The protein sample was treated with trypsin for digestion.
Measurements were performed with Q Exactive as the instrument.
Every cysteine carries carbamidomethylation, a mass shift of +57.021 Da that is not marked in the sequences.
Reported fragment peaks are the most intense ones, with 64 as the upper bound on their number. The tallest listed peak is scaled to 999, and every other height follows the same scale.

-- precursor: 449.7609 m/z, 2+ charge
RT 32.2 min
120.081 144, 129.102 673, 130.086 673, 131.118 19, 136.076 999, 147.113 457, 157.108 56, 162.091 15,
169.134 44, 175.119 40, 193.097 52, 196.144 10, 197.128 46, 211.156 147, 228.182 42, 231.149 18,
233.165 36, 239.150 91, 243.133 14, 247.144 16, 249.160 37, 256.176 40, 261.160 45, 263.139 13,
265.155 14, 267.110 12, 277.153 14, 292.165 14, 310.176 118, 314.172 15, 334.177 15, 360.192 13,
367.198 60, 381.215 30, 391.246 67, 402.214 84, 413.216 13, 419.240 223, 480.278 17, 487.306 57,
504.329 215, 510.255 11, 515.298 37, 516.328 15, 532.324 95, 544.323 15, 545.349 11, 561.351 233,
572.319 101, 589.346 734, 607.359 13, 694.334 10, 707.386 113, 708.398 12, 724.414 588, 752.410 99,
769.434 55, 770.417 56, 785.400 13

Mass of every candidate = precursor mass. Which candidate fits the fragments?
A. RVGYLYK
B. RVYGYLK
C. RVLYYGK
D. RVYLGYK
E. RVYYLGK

Choose D, RVYLGYK.

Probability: 99%
Peak identities: y1-H2O (129.102); y1-NH3 (130.086); imm(Y) (136.076); y1 (147.113); a2 (228.182); b2-NH3 (239.150); int(YL-CO) (249.160); b2 (256.176); int(VY) (263.139); int(YL) (277.153); y2-H2O (292.165); y2 (310.176); int(YLG) (334.177); y3 (367.198); a3 (391.246); b3-NH3 (402.214); b3 (419.240); y4 (480.278); a4 (504.329); b4-NH3 (515.298); b4 (532.324); a5 (561.351); b5-NH3 (572.319); b5 (589.346); a6 (724.414); b6 (752.410)